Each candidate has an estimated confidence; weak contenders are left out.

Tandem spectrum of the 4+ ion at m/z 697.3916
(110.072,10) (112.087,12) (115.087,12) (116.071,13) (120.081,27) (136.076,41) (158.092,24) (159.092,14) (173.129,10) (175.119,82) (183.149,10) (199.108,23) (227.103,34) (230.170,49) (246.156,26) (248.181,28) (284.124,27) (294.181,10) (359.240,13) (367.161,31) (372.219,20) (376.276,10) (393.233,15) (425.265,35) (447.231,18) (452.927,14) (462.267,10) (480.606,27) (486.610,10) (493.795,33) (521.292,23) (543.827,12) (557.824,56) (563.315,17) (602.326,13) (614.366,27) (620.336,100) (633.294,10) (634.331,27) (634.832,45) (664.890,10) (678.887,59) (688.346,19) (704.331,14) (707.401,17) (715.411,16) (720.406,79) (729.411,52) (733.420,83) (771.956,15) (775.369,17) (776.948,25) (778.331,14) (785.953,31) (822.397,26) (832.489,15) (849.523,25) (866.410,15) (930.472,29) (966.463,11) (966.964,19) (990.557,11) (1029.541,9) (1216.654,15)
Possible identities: {"[+229.1629]-FK[+229.1629]DHQLETLPEGTVIGTSSLR": "high"}
PTMs: a TMT 6/10/11-plex tag on the N-terminus and a TMT 6/10/11-plex tag on K2
Monoisotopic mass: 2785.5380 Da
Backbone bonds with an ion: 14 of 20
Measured neutral mass: 2785.537 Da
Order not shown by the fragments: F1-D3, P10-E11, G12-T13, S18-L20
Matched peaks:
110.072,immonium H
112.087,immonium R-17
120.081,immonium F
158.092,y1-17
175.119,y1
199.108,int. PE-28
227.103,int. PE
230.170,intact tag
284.124,int. PEG
359.240,b2-17^2+
372.219,b5^3+
425.265,b3^2+
452.927,b7^3+
462.267,y4
486.610,b8^3+
493.795,b4^2+
557.824,b5^2+
563.315,y5
602.326,y6-18
614.366,b6^2+
620.336,y6
678.887,b7^2+
715.411,y7-18
720.406,b8-18^2+
729.411,b8^2+
733.420,y7
776.948,b9-18^2+
785.953,b9^2+
832.489,y8
849.523,b3
990.557,y10
1216.654,y12

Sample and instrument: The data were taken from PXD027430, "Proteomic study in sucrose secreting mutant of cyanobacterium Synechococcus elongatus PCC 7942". Material from Synechococcus elongatus PCC 7942 = FACHB-805 was analysed. Proteomic analysis of a Synechococcus elongatus PCC 7942 strain engineered for inducible sucrose secretion, to see how sucrose export changes the proteome. Samples were TMT-labelled and pooled, so the single run holds several conditions mixed together. Sample details: strain: PCC 7942. Digested with trypsin. MS instrument: Q Exactive HF.